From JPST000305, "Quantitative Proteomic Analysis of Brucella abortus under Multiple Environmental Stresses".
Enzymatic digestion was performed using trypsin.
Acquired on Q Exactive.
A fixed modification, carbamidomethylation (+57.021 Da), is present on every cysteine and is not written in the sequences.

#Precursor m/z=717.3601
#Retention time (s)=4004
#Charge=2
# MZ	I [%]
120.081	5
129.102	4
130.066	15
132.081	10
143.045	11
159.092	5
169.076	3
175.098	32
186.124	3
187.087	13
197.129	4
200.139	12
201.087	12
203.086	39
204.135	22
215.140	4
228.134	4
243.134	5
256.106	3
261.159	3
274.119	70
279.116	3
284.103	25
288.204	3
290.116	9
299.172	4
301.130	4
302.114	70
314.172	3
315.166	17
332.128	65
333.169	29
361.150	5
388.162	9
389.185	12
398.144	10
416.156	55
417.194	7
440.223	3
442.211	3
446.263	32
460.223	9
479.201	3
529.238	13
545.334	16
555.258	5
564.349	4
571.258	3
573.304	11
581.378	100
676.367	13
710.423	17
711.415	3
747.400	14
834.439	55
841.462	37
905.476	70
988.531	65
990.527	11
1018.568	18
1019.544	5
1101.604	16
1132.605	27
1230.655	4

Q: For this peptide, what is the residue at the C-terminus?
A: Lysine (K)

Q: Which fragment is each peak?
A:
mz,ion
129.102,y1-H2O
159.092,immonium W
186.124,y2-H2O
200.139,internal NL-CO
204.135,y2
215.140,internal IE-CO
228.134,internal NL
243.134,internal IE
274.119,a2
284.103,b2-H2O
290.116,internal SAM
299.172,internal NLA
301.130,internal WN
302.114,b2
315.166,y3-H2O
388.162,a3
389.185,internal SAMV
398.144,b3-H2O
416.156,b3
446.263,y4
529.238,b4
545.334,y5
676.367,y6
747.400,y7
834.439,y8
905.476,y9
1018.568,y10
1132.605,y11

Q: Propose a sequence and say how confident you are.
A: DWNLASAMVIEGK
ID confidence: secure
Likely interfering peptide: MAEIFMEPPVLR (2+, m/z 716.87): b2 203.086, y2 288.204, b3 332.128, y5 581.378, y6 710.423, y7 841.462, y8 988.531, y10 1230.655